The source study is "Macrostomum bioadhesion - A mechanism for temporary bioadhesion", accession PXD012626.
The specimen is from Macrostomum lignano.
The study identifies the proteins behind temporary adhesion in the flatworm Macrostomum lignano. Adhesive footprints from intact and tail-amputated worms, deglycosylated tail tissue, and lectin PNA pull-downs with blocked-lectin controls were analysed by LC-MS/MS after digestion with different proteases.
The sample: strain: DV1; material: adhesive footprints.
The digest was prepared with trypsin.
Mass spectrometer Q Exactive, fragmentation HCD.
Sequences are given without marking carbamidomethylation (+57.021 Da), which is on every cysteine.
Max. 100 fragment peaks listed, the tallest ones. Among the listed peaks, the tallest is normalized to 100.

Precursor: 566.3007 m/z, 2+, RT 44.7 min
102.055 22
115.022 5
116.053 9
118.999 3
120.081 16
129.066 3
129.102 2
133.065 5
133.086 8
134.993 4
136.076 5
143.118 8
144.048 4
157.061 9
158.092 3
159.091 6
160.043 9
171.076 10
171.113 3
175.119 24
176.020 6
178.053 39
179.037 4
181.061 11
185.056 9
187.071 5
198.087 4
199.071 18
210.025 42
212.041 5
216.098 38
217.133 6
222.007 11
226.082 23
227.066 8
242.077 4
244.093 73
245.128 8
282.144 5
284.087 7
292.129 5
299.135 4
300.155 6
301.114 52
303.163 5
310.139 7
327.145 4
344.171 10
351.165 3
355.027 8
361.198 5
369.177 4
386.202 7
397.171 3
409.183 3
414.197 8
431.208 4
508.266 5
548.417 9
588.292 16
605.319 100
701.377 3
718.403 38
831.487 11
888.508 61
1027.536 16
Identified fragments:
- y1 +R, 175.119
- y2 +W, 361.198
- y3 +F, 508.266
- y4 +P, 605.319
- y4 2+, 303.163
- y5 +L, 718.403
- y6 +L, 831.487
- y7 +G, 888.508
- b2 +NE, 244.093
- b3 +G, 301.114
- b4 +L, 414.197
- y1-NH3, 158.092
- y2-NH3, 344.171
- y4-NH3, 588.292
- y5-NH3, 701.377
- b2-H2O, 226.082
- b2-NH3, 227.066
- b3-NH3, 284.087
- b4-NH3, 397.171
- a2, 216.098
- a4, 386.202
- internal-GL-CO, 143.118
- internal-GL, 171.113
- internal-EG, 187.071
- internal-PF-CO, 217.133
- internal-PF, 245.128
- internal-EGL-H2O, 282.144
- internal-EGL, 300.155
- internal-PFW, 431.208
- immonium E, 102.055
- immonium F, 120.081
- immonium W, 159.091
Sequence: NEGLLPFWR, probability 99%
Formula: C54H78N14O13
Mass error: -0.4 ppm
Matched intensity: 67%
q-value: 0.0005
Source protein: ADP/ATP translocase (BOX15_Mlig015634g1, A0A267FYQ0)
Residues: 70-78
Protein's organism: Macrostomum lignano
Order not shown by the fragments: N1-E2